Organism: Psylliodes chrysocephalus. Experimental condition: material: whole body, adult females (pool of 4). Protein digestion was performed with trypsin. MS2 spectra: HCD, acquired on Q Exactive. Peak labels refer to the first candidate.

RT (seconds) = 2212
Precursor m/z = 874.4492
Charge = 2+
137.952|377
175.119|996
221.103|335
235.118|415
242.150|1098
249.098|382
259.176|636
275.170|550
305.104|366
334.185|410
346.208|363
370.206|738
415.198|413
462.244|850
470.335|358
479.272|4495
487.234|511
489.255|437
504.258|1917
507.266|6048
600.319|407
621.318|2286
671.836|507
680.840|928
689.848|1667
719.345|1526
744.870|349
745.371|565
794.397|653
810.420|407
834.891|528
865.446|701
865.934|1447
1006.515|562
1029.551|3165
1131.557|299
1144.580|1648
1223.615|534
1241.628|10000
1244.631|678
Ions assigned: 175.12 [y1], 504.26 [y4], 1029.55 [y9], 1144.58 [y10], 1241.63 [y11], 621.32 [y11++], 689.85 [y12++], 810.42 [y14++], 242.15 [b3], 370.21 [b4], 507.27 [b5], 719.35 [b7], 1131.56 [b11], 1244.63 [b12], 487.23 [y4-NH3], 600.32 [y5-NH3], 1223.62 [y11-H2O], 680.84 [y12-H2O++], 744.87 [y13-H2O++], 745.37 [y13-NH3++], 489.26 [b5-H2O], 479.27 [a5], 865.45 [parent-H2O++], 865.93 [parent-NH3++], 235.12 [internal-HP]
Candidate peptides: {"AGLQHPN[Deamidated]GQLNIPTMR": 0.99}
Error: +0.2 ppm
Explained intensity: 86%
Bond coverage: 9 of 15
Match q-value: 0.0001
Measured neutral mass: 1746.884 Da
Residues whose order the peaks leave open: A1-G2, G8-N11, P13-M15